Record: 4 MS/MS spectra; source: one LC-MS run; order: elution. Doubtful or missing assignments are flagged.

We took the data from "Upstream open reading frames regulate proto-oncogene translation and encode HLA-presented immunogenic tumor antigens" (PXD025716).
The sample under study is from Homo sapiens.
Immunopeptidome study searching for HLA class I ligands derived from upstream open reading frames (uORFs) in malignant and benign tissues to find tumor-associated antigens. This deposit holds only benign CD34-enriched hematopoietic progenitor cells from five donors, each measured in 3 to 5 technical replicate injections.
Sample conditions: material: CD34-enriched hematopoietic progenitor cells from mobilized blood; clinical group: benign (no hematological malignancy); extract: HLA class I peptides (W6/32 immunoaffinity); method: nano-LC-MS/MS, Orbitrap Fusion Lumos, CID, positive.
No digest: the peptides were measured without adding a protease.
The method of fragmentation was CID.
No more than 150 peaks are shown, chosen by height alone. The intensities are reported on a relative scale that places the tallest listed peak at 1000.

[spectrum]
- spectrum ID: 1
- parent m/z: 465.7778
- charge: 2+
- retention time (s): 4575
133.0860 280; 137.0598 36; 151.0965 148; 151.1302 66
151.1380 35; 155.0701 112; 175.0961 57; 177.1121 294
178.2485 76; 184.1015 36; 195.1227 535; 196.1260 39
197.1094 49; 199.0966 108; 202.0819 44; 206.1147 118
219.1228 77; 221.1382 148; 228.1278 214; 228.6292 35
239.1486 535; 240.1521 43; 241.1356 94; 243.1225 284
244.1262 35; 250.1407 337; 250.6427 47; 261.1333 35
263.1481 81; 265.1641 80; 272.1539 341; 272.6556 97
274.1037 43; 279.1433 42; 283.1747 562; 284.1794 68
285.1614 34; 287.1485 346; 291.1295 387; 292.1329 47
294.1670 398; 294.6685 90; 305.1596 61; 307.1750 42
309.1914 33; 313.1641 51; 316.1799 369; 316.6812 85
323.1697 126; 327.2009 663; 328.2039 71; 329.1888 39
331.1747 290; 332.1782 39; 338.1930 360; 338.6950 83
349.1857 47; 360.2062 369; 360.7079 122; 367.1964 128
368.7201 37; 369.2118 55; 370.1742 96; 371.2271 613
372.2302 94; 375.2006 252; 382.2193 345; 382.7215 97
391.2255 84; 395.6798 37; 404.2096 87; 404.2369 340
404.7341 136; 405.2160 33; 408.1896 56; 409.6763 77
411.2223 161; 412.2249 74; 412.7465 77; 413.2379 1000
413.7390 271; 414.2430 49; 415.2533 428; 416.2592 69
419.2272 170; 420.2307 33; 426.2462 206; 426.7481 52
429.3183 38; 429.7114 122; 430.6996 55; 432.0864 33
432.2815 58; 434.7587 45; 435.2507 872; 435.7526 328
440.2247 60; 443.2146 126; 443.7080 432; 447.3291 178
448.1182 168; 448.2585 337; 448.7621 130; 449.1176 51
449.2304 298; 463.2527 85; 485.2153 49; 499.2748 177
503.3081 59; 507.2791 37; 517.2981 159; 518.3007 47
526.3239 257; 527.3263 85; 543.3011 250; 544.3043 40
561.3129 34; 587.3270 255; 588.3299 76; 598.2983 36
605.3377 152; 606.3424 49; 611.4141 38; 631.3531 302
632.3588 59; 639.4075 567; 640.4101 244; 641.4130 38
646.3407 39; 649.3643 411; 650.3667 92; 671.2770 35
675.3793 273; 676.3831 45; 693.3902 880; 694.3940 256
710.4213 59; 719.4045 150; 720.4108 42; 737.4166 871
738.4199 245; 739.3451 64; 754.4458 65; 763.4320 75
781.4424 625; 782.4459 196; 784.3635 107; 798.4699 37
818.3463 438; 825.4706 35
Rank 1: unidentified

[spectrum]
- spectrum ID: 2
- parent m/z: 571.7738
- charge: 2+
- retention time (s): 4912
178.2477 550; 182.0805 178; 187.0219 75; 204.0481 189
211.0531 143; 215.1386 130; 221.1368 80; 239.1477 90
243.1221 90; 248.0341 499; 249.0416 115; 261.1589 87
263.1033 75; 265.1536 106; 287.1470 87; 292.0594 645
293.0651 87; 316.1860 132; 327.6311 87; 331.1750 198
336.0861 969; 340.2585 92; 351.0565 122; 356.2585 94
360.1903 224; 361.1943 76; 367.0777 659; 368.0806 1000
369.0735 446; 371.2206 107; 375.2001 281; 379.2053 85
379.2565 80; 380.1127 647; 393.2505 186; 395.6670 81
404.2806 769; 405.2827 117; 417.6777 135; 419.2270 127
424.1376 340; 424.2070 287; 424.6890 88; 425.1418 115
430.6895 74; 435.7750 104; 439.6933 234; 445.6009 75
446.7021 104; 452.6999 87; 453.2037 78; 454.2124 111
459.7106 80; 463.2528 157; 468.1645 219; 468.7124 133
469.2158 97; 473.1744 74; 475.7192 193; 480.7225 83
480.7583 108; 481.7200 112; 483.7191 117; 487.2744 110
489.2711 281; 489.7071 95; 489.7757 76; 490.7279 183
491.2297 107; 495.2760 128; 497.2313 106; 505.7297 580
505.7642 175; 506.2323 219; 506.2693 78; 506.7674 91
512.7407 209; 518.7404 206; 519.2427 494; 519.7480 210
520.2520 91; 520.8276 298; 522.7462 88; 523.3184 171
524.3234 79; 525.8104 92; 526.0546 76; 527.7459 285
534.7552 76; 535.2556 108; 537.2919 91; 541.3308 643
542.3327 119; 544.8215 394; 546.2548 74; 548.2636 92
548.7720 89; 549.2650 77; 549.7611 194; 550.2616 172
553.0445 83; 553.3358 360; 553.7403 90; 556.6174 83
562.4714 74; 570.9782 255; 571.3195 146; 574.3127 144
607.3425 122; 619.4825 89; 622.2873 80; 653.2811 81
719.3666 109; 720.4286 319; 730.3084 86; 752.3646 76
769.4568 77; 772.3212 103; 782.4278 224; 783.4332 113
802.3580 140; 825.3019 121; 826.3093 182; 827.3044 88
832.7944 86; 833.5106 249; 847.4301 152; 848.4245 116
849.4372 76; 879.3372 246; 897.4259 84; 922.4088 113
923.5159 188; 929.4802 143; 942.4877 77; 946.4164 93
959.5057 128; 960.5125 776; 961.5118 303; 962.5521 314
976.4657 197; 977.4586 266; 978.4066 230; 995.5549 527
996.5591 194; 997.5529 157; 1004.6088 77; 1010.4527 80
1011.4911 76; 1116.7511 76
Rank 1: not identified

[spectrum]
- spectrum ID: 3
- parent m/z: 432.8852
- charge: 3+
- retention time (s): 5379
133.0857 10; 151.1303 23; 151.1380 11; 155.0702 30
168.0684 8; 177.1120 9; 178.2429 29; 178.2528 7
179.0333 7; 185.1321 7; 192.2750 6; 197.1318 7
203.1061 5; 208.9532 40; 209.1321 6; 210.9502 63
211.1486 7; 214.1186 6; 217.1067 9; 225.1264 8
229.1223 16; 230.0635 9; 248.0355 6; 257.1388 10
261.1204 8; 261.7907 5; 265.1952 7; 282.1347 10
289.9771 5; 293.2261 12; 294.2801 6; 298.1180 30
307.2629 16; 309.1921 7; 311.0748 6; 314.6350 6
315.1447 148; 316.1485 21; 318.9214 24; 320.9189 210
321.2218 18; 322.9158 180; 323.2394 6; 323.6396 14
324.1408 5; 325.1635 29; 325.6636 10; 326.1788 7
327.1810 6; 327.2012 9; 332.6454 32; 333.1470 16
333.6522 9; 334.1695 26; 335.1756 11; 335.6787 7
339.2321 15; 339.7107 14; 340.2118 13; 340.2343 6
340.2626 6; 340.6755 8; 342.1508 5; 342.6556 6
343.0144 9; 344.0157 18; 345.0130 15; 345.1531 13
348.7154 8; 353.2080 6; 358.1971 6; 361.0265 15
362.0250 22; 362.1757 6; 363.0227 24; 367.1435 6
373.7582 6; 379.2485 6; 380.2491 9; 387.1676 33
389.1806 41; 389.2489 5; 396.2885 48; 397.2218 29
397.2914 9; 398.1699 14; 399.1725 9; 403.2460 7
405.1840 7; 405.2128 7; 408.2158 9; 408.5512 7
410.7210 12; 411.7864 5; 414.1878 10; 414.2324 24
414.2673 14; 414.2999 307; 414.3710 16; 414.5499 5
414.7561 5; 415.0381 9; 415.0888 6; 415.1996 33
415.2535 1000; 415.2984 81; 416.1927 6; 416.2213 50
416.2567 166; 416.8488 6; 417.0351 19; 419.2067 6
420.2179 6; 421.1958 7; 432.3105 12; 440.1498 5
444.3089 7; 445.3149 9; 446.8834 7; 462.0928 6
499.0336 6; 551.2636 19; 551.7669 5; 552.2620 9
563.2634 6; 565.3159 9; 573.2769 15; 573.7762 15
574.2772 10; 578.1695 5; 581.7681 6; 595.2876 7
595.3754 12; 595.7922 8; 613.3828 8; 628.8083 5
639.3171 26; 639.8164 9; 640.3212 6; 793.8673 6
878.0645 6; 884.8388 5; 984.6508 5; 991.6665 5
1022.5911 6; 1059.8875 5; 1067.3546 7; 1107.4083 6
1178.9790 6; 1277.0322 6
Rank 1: no confident match

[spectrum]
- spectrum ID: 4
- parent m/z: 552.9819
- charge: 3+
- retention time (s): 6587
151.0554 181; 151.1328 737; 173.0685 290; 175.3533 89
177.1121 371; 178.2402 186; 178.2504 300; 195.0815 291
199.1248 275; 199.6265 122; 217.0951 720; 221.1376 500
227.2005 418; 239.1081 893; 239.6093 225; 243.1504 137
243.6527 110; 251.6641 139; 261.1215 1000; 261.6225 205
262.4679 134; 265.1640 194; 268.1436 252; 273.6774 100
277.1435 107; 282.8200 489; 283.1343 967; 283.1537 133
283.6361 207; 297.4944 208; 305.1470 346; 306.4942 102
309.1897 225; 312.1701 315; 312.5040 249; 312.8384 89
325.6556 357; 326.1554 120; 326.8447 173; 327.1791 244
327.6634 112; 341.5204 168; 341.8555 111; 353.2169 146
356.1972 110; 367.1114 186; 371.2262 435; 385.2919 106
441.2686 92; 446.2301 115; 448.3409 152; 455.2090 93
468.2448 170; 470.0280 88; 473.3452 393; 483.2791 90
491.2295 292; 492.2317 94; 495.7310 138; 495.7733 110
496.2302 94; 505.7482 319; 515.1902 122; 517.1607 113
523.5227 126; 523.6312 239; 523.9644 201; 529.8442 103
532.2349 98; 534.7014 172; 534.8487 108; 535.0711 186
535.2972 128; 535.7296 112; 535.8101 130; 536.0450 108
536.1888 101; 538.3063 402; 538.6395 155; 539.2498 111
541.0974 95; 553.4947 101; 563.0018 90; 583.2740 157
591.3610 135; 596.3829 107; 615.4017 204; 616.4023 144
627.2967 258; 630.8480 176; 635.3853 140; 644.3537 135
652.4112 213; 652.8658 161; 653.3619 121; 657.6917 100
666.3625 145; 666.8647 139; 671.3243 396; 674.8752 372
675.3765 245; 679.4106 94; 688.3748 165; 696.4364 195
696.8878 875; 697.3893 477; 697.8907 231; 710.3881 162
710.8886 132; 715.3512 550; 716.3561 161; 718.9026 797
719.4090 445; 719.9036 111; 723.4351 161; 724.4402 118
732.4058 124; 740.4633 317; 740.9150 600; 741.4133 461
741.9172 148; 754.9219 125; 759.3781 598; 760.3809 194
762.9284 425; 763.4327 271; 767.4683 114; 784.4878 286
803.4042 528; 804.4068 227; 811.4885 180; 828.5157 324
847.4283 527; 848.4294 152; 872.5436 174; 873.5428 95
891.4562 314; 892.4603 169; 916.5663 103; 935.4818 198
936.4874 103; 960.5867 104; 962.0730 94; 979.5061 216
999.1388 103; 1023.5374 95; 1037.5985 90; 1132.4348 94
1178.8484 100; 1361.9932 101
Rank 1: no confident match